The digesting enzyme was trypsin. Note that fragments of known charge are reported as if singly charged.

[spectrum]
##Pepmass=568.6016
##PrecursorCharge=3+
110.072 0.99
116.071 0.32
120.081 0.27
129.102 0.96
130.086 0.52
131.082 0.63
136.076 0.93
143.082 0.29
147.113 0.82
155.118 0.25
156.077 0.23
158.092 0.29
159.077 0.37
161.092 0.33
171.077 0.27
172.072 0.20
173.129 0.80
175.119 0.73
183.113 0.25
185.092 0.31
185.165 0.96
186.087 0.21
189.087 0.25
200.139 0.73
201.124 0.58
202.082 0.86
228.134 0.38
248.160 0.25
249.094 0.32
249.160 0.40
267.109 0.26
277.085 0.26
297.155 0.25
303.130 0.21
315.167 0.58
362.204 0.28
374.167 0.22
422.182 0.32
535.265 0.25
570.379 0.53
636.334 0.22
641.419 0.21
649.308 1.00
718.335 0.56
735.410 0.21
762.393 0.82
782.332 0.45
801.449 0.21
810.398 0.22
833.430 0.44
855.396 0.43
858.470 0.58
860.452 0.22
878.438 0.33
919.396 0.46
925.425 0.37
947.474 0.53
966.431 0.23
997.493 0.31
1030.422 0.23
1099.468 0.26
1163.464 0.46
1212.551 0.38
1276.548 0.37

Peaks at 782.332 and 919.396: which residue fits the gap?
Measured gap 137.064 versus residue mass 137.059: a match to histidine (H).

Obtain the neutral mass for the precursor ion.
1702.783 Da, the result of (m/z minus 1.00728) times 3.

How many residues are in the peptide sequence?
The peptide is 15 residues long.

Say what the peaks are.
y1 at 147.113, y2 at 248.160, y3 at 362.204, y7 at 782.332, y8 at 919.396, y10 at 1163.464, y11 at 1276.548, b2 at 201.124, b3 at 315.167, y1-H2O at 129.102, y1-NH3 at 130.086, y2-NH3++ at 116.071, y7-CH4SO at 718.335, y8-CH4SO at 855.396, y9-H2O at 1030.422, y10-CH4SO at 1099.468, y11-CH4SO at 1212.551, b2-H2O at 183.113, b3-H2O at 297.155, a2 at 173.129, imm(H) at 110.072

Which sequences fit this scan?
1. LSNLLDEHGTM[Oxidation]DNTK (prob. 99%)

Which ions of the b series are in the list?
b2 and b3.